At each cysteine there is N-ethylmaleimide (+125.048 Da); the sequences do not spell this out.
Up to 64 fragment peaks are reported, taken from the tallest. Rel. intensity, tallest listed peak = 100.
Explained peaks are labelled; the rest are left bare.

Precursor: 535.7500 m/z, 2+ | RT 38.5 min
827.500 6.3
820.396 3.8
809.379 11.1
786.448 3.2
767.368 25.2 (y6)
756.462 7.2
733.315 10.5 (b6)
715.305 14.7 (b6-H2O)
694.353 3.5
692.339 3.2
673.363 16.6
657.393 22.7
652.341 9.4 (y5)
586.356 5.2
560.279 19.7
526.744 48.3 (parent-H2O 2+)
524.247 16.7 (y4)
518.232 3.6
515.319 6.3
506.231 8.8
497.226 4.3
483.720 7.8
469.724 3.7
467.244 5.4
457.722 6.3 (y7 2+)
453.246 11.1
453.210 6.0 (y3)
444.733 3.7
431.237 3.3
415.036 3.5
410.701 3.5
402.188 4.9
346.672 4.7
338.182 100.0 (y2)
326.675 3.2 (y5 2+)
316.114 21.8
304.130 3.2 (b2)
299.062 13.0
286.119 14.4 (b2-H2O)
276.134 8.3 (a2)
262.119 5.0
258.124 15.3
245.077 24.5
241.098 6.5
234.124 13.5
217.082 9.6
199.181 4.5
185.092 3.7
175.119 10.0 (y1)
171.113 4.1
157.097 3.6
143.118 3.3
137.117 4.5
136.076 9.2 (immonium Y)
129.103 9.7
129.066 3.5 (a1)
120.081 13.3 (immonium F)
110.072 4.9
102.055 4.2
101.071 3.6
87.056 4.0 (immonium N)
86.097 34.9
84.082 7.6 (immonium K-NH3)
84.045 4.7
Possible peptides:
1) [+42.0106]-NFDKADYR [0.90]
Elemental formula: C47H67N13O16
Bonds covered: 7 of 7
Protein: transketolase (Tkt, Q9VHN7)
Protein positions: 140-147
Precursor neutral mass: 1069.485 Da

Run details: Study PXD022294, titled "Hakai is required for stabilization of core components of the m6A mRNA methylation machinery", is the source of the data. The sample was prepared from Drosophila melanogaster. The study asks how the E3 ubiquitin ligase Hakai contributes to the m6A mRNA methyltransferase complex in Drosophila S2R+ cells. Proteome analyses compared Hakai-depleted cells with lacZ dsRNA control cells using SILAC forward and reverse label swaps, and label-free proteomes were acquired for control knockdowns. Conditions of this sample: strain: S2R+; material: cells; silac mix: Hakai knockdown (heavy) vs lacZ control knockdown (light), forward. The sample was digested using trypsin. Data were collected with HCD fragmentation on Q Exactive Plus.